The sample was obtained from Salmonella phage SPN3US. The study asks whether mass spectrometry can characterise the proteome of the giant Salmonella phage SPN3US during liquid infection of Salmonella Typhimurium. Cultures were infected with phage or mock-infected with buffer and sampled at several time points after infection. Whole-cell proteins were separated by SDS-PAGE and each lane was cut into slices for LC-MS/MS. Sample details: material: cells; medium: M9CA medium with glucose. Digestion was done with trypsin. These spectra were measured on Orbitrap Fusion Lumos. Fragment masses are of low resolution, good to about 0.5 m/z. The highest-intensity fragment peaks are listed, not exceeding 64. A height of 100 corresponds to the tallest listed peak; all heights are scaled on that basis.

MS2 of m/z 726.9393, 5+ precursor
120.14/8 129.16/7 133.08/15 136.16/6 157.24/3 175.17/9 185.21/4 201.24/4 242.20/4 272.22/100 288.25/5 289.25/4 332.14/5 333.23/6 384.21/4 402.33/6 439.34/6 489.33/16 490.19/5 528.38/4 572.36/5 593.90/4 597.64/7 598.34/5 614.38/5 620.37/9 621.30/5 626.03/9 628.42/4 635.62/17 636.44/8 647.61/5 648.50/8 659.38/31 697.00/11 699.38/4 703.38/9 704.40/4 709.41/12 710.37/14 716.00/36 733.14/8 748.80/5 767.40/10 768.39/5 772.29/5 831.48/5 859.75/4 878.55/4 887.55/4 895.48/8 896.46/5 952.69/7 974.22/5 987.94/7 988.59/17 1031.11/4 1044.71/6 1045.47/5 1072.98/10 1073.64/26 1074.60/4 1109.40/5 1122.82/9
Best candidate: VRDEFETFFHRPQTLALGVC(cam)N(deam)GC(cam)QM(ox)MSNLR
Conf.: 0.50
Other possibilities: VRDEFETFFHRPQ(deam)TLALGVC(cam)NGC(cam)QM(ox)MSNLR, 0.15; VRDEFETFFHRPQTLALGVC(cam)NGC(cam)Q(deam)M(ox)MSNLR, 0.10; none of these, 0.25
The site of the modification is ambiguous.
Ion assignments for the first candidate: immonium F = 120.14; y1-H2O = 157.24; y1 = 175.17; y2 = 288.25; y3 = 402.33; y4 = 489.33; y4 13C = 490.19; y8++ = 528.38; y10++ = 614.38; y5 = 620.37; b15+++ = 635.62; b16+++ = 659.38; b17+++ = 697.00; b18+++ = 716.00; y6 = 767.40; y6 13C = 768.39; y7 = 895.48; y7 13C = 896.46; b16++ = 987.94; b18++ = 1072.98; b19++ = 1122.82